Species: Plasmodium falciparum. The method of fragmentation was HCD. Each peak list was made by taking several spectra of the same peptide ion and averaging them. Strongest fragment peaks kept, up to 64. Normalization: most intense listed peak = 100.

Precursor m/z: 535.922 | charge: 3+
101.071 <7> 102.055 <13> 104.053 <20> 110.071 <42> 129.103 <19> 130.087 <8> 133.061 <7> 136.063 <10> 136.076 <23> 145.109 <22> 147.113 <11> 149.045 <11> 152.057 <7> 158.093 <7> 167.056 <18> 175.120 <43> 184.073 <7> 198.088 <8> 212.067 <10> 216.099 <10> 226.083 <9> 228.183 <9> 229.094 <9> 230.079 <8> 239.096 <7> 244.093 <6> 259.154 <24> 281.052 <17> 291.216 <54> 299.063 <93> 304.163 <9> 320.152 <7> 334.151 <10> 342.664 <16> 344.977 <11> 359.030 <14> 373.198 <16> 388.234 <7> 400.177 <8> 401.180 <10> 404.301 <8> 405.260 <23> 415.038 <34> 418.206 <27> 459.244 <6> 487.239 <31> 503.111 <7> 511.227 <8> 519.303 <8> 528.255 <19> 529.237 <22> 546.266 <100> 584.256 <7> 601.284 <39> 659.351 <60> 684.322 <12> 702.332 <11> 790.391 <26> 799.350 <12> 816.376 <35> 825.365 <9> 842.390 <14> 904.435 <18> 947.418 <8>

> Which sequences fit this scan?
(+144.10)-NNNNTNMIQNER
Chance of being right: 0.99

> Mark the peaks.
y4 at 546.27, y5 at 659.35, y1 at 175.12, b4 at 601.28, b6 at 816.38, b3 at 487.24, y3 at 418.21, y6 at 790.39, b1 at 259.15, y4-NH3 at 529.24, intact tag at 145.11, Imm-M at 104.05, y4-H2O at 528.26, y7 at 904.44, b2 at 373.20, Imm-E at 102.06, b6-NH3 at 799.35, b5-H2O at 684.32, b5 at 702.33, y3-NH3 at 401.18, NT internal at 216.10, y2 at 304.16, NN internal at 229.09, NE-H2O internal at 226.08, NT-H2O internal at 198.09, b7 at 947.42, b4-NH3 at 584.26, y1-NH3 at 158.09, Imm-Q at 101.07, a3 at 459.24, NE internal at 244.09

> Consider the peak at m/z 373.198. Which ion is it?
Peak at m/z 373.198, assigned b2: the first 2 residues (NN), charge 1+.